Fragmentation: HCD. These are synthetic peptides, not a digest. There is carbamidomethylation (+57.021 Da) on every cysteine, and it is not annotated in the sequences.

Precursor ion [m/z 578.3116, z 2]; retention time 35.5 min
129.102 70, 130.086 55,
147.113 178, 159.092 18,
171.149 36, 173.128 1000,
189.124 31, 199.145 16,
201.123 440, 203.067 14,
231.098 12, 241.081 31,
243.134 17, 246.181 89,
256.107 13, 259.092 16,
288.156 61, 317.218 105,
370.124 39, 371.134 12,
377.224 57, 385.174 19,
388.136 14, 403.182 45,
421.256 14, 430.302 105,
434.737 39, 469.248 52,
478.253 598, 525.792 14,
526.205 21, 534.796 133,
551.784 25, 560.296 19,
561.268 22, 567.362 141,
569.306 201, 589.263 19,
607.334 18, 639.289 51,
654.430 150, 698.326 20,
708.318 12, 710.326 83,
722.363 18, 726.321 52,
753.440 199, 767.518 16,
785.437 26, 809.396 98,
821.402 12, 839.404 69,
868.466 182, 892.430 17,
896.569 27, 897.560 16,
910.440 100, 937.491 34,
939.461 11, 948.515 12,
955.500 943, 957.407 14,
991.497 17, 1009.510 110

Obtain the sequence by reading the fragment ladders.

The 2+ precursor at m/z 578.3116 corresponds to a neutral mass of 1154.609 Da.

y ions read from the C-terminal end; the starting point is water plus a proton (19.018):
y1 147.113: +128.095 = K
y2 246.181: +99.068 = V
y3 317.218: +71.037 = A
y4 430.302: +113.084 = L/I
y5 567.362: +137.060 = H
y6 753.440: +186.078 = W
y7 868.466: +115.026 = D
y8 955.500: +87.034 = S
Difference between MH+ and the last y ion: 200.12 = possibly L/I + S, or T + V (order not shown)

The b series is read from the N-terminus and starts from a proton (1.007):
b2 201.123: +200.116 = possibly L/I + S, or T + V (order not shown)
b3 288.156: +87.033 = S
b4 403.182: +115.026 = D
b5 589.263: +186.081 = W
b6 726.321: +137.058 = H
b7 839.404: +113.083 = L/I
b8 910.440: +71.036 = A
b9 1009.510: +99.070 = V
MH+ less water exceeds the last b ion by 128.10, corresponding to K

Partial sequence: (200.116 Da)SDWHLAVK. I and L are not distinguished.

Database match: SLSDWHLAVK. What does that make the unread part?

200.116 = SL (calculated 200.116)
Whole peptide: calculated 1154.608 Da, measured 1154.609.

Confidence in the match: 0.99
Assigned peaks: 129.102 = y1-H2O; 130.086 = y1-NH3; 147.113 = y1; 159.092 = W immonium; 173.128 = a2; 201.123 = b2; 203.067 = internal SD; 246.181 = y2; 288.156 = b3; 317.218 = y3; 377.224 = y6^2; 385.174 = b4-H2O; 403.182 = b4; 421.256 = internal HLAV; 430.302 = y4; 434.737 = y7^2; 469.248 = y8-H2O^2; 478.253 = y8^2; 525.792 = y9-H2O^2; 526.205 = internal SDWH; 534.796 = y9^2; 561.268 = a5; 567.362 = y5; 569.306 = precursor-H2O^2; 589.263 = b5; 698.326 = a6; 726.321 = b6; 753.440 = y6; 821.402 = b7-H2O; 839.404 = b7; 868.466 = y7; 892.430 = b8-H2O; 910.440 = b8; 937.491 = y8-H2O; 955.500 = y8; 991.497 = b9-H2O; 1009.510 = b9